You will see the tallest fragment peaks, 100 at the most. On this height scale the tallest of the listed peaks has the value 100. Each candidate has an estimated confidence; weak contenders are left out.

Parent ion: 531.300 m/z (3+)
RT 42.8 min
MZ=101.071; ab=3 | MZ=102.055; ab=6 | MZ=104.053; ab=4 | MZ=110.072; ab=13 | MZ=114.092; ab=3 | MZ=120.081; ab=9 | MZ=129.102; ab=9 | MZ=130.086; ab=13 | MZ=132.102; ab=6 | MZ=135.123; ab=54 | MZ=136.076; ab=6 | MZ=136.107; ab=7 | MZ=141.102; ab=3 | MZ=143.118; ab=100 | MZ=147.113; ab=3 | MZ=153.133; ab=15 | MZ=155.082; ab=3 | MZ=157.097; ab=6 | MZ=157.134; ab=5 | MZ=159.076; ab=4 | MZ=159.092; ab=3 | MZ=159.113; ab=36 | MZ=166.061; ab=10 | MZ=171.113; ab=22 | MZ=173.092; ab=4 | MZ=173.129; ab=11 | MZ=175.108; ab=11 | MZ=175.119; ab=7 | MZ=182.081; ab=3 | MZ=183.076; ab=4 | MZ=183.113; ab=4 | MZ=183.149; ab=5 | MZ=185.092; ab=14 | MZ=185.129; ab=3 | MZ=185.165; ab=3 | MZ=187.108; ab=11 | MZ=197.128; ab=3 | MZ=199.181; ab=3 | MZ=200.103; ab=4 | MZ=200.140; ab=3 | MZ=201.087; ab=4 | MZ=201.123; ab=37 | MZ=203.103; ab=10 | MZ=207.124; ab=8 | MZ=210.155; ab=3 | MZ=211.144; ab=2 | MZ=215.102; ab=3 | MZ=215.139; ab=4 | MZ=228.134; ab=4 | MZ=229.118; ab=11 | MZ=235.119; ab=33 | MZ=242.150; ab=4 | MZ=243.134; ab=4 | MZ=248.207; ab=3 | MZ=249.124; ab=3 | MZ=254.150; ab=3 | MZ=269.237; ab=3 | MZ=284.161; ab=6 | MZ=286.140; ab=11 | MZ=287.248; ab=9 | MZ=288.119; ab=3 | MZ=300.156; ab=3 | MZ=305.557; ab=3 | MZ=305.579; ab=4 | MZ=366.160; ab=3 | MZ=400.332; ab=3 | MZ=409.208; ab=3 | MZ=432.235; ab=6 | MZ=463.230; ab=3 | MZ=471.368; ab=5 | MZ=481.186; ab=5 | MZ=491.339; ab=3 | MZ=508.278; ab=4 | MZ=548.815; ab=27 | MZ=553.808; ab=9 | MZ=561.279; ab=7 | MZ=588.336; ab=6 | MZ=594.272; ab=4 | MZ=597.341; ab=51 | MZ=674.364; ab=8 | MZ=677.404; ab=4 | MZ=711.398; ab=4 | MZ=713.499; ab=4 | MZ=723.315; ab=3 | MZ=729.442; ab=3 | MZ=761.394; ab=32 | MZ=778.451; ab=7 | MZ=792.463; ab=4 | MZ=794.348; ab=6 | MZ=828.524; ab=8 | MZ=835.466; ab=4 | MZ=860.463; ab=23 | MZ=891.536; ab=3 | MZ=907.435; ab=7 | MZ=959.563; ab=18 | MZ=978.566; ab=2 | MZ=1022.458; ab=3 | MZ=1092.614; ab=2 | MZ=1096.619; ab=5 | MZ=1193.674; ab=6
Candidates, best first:
  AVDIPHMDIEALK[+6.0201]K[+6.0201], 99%
Modifications: a heavy SILAC label on K13 and a heavy SILAC label on K14 | Chemical formula: C58[13C]12H118N18O21S | Explained intensity: 44% | Bond coverage: 11 of 13 | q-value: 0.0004 | From protein: Large ribosomal subunit protein uL1 (Rpl10a, P53026) | Neutral mass: 1590.878 Da | Residues whose order the peaks leave open: A1-V2, I9-E10
Labelled peaks: 102.055: imm(E) | 104.053: imm(M) | 110.072: imm(H) | 135.123: y1-H2O | 136.107: y1-NH3 | 143.118: a2 | 153.133: y1 | 171.113: b2 | 269.237: y2-H2O | 286.140: b3 | 287.248: y2 | 366.160: int PHM | 400.332: y3 | 463.230: int DIPH | 471.368: y4 | 481.186: int PHMD | 548.815: y9²⁺ | 588.336: y10-H2O²⁺ | 594.272: int PHMDI | 597.341: y10²⁺ | 711.398: y12²⁺ | 713.499: y6 | 723.315: int PHMDIE | 828.524: y7 | 959.563: y8 | 1096.619: y9 | 1193.674: y10

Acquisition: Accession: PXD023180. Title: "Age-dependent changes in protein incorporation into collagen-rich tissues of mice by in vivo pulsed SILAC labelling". The sample was prepared from Mus musculus. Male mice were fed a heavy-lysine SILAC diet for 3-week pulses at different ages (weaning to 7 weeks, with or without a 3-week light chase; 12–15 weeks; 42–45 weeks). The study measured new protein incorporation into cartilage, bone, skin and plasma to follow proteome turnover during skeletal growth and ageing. Sample details: treatment: pulsed SILAC heavy lysine diet. Digestion enzyme: trypsin. Fragmentation technique: HCD.